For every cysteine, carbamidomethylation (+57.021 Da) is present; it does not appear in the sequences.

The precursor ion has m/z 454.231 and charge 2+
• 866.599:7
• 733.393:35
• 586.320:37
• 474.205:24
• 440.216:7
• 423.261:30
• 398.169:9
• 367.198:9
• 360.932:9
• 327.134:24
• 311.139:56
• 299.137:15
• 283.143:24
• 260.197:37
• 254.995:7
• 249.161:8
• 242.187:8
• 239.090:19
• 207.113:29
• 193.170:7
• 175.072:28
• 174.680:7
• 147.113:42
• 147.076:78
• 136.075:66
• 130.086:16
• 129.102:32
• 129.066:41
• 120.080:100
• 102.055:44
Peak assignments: y1 147.113 | y2 260.197 | y3 423.261 | y4 586.320 | y5 733.393 | y5++ 367.198 | b2 175.072 | y1-H2O 129.102 | y1-NH3 130.086 | y2-H2O 242.187 | a2 147.076 | int. FY-CO 283.143 | int. YY-CO 299.137 | int. FY 311.139 | int. YY 327.134 | int. SFY 398.169 | int. YYI 440.216 | int. FYY 474.205 | imm(F) 120.080 | imm(Y) 136.075
Candidate: SSFYYIK
Certainty: 0.98
PTMs: none
Matched intensity: 79%
Cleavages seen: 5 of 6
Measured neutral mass: 906.447 Da

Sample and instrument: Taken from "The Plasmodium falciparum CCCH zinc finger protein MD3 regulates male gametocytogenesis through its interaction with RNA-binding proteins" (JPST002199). Recorded for this sample: organism: Plasmodium falciparum. The protease used was trypsin. For these spectra the fragmentation method was HCD.